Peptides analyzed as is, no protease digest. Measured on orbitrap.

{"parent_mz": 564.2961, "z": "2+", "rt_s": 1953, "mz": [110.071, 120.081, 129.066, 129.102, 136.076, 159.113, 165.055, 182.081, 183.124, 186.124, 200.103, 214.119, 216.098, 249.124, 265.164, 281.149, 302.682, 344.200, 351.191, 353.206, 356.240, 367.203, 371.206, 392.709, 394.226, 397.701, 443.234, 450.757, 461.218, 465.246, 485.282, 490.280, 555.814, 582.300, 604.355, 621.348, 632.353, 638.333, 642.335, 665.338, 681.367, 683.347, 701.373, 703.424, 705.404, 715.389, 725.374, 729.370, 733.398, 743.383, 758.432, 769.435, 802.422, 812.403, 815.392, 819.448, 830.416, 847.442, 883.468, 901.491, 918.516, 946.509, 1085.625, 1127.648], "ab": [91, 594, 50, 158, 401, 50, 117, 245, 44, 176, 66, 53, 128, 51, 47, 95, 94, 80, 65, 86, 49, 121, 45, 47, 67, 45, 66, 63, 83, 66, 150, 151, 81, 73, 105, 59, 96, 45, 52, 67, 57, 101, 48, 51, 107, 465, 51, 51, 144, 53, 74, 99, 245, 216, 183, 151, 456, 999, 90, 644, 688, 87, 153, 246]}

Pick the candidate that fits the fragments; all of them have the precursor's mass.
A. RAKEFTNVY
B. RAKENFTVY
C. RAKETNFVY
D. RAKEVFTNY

Best fit: A
Matched b and y fragment ions: 9 for A, 6 for B, 6 for C and 4 for D.

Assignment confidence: high, 99%
Fragment ions: F immonium = 120.08; Y immonium = 136.08; y1 = 182.08; internal NV-CO = 186.12; internal NV = 214.12; internal TN = 216.10; internal FT = 249.12; y2 = 281.15; b3 = 356.24; b6^2 = 367.20; b8-NH3^2 = 465.25; b4 = 485.28; a5 = 604.36; b5 = 632.35; a6 = 705.40; b6-H2O = 715.39; b6 = 733.40; a7 = 819.45; b7-NH3 = 830.42; b7 = 847.44; a8 = 918.52; b8 = 946.51